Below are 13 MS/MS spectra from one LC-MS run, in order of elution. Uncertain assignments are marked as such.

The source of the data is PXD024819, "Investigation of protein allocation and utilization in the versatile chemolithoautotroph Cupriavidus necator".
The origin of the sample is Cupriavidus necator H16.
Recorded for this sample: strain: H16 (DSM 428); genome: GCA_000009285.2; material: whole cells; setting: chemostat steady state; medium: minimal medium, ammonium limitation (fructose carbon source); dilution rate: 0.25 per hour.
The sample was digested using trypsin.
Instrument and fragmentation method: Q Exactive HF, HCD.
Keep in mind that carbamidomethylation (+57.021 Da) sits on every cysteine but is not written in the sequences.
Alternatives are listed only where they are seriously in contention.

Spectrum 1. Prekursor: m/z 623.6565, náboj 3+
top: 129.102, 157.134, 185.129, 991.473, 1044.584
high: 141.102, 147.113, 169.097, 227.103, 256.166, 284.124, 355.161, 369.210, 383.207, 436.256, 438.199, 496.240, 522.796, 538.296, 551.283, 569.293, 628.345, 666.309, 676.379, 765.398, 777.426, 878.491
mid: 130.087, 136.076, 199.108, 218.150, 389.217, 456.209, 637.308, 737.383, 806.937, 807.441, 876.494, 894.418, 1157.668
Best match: unknown

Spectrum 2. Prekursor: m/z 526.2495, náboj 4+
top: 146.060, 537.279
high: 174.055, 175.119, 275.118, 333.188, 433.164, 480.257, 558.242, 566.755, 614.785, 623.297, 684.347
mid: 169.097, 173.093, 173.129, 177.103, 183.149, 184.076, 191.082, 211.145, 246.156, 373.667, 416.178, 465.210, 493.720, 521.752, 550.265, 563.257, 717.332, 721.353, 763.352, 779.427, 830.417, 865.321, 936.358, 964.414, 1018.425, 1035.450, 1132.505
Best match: not identified

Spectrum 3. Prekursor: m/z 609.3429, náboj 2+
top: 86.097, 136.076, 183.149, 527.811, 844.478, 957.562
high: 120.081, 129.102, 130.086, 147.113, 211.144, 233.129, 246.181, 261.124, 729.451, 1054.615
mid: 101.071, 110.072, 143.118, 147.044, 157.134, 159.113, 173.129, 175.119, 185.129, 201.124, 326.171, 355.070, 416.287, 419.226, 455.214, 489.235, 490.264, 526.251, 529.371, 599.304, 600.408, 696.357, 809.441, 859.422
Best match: not identified

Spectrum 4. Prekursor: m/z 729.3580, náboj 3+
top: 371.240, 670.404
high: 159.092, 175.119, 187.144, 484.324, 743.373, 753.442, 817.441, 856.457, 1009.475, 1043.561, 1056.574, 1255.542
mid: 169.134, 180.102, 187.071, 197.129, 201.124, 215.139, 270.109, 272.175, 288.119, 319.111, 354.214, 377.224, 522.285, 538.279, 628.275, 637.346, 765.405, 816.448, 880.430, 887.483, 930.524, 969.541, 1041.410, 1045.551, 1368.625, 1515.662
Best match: unidentified

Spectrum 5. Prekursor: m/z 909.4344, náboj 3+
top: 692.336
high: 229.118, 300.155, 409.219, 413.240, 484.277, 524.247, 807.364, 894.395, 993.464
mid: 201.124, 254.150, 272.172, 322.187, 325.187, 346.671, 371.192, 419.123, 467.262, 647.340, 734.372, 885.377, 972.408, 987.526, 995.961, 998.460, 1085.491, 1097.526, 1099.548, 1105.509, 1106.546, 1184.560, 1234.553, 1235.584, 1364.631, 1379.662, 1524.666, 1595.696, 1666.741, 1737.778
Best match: IVWNDHVAELSDLEDADQAWLMR
ID confidence: 0.55
Peaks accounted for:
* 1105.509 = y9
* 1234.553 = y10
* 1379.662 = b12
* 524.247 = b9-NH3++

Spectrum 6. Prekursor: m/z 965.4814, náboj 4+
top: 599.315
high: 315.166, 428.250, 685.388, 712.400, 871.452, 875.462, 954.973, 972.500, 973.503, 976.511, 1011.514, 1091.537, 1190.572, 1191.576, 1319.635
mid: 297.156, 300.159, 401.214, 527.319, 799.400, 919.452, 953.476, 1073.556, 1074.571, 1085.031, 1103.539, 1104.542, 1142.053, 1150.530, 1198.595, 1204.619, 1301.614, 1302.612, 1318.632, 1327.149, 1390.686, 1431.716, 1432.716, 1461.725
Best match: unassigned

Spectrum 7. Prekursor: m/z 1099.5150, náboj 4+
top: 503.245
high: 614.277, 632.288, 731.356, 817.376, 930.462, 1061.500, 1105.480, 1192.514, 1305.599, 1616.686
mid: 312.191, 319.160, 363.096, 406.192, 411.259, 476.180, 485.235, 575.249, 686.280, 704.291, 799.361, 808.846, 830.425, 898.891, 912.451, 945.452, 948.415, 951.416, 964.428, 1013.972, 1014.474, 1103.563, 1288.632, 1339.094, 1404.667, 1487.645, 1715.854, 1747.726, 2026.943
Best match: GIEASDMLLM(ox)PDPNTANVDPFYEEPTLVLTCDVVEPSDGK
ID confidence: 0.85
Peaks accounted for:
* 319.160 = y3
* 406.192 = y4
* 503.245 = y5
* 632.288 = y6
* 731.356 = y7
* 830.425 = y8
* 945.452 = y9
* 1105.480 = y10
* 704.291 = b7
* 817.376 = b8
* 930.462 = b9
* 485.235 = y5-H2O
* 614.277 = y6-H2O
* 686.280 = b7-H2O
* 799.361 = b8-H2O
* 912.451 = b9-H2O
* 312.191 = PTL internal
* 411.259 = PTLV internal
* 476.180 = TCDV internal

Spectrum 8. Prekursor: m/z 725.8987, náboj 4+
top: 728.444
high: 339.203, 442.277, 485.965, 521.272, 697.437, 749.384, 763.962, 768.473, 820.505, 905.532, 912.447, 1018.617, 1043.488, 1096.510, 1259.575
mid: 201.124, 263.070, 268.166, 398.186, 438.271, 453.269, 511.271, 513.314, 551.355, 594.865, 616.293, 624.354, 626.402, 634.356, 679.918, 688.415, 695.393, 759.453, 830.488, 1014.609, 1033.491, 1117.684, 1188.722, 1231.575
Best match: no reliable match

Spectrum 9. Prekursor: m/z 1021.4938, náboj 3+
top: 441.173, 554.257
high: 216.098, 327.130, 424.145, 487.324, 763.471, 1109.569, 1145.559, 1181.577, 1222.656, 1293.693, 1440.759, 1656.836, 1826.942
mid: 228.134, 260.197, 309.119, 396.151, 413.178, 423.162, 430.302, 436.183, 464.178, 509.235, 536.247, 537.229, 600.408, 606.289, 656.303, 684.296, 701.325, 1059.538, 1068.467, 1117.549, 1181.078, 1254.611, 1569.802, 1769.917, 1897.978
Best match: unknown

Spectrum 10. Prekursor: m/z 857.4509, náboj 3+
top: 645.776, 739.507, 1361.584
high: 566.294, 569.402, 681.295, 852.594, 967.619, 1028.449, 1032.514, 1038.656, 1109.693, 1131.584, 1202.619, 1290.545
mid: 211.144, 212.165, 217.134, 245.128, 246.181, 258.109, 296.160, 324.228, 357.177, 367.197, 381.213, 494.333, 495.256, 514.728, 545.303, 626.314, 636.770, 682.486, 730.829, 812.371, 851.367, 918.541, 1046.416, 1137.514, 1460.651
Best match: unassigned

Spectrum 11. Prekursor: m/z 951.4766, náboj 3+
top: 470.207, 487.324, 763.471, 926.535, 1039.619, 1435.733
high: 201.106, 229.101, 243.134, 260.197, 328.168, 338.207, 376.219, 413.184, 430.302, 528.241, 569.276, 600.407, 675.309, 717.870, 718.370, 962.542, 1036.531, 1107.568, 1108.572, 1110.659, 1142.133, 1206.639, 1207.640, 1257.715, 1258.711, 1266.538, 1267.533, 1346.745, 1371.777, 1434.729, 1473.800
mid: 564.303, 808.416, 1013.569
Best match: not identified

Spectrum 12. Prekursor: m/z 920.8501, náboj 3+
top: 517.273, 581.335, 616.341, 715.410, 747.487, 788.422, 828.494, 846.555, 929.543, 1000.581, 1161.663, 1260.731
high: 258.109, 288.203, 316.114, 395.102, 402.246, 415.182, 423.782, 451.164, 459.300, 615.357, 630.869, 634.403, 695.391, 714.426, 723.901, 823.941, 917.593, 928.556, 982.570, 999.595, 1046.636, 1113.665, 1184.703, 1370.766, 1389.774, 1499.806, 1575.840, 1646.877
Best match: no confident match

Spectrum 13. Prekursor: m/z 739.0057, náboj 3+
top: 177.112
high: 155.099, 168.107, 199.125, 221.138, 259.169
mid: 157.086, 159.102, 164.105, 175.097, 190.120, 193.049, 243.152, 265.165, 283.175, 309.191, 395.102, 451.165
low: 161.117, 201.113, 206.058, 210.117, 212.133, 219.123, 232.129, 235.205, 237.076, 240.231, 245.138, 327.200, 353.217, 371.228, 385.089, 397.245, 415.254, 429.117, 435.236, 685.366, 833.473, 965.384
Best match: none found